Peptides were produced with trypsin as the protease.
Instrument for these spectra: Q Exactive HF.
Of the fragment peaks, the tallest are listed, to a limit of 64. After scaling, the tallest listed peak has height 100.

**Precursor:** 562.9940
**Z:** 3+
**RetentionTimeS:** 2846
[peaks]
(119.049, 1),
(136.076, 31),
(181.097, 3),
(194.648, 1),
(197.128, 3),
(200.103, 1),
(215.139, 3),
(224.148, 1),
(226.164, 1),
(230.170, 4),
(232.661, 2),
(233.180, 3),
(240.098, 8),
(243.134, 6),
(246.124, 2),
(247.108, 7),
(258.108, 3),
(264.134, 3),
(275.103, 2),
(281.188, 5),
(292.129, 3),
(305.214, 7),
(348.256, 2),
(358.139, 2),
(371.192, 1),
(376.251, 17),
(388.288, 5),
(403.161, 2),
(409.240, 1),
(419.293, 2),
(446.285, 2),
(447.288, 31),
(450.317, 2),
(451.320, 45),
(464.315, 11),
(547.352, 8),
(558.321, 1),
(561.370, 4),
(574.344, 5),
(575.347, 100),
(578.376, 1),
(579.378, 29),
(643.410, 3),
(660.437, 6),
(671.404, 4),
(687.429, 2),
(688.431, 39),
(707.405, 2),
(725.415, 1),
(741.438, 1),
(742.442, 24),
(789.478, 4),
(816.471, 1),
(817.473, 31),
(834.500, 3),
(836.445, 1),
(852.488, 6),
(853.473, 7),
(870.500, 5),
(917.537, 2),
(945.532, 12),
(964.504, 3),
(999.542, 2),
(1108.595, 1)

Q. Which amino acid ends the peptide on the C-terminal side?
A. Lysine (K)

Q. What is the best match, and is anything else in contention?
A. (+304.21)-AAQLEQYQK(+304.21)
Match probability: 99%
Other contenders: none found

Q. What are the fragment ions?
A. 136.076 is immonium Y, 200.103 is internal AQ, 215.139 is internal LE-CO, 226.164 is y1++, 240.098 is internal EQ-H2O, 243.134 is internal LE, 258.108 is internal EQ, 264.134 is internal QY-CO, 292.129 is internal QY, 305.214 is whole tag, 348.256 is a1, 371.192 is internal QLE, 376.251 is b1, 419.293 is a2, 447.288 is b2, 451.320 is y1, 547.352 is a3, 558.321 is b3-NH3, 561.370 is y2-H2O, 575.347 is b3, 579.378 is y2, 660.437 is a4, 671.404 is b4-NH3, 688.431 is b4, 725.415 is y3-NH3, 742.442 is y3, 789.478 is a5, 817.473 is b5, 852.488 is y4-H2O, 853.473 is y4-NH3, 870.500 is y4, 917.537 is a6, 945.532 is b6, 999.542 is y5, 1108.595 is b7

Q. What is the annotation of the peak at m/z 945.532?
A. m/z 945.532 = b6; the first 6 residues (AAQLEQ), charge 1+.

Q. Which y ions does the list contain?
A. y1, y2, y3, y4 and y5.

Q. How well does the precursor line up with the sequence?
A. The calculated m/z comes out at 562.9939, for an error of +0.2 ppm.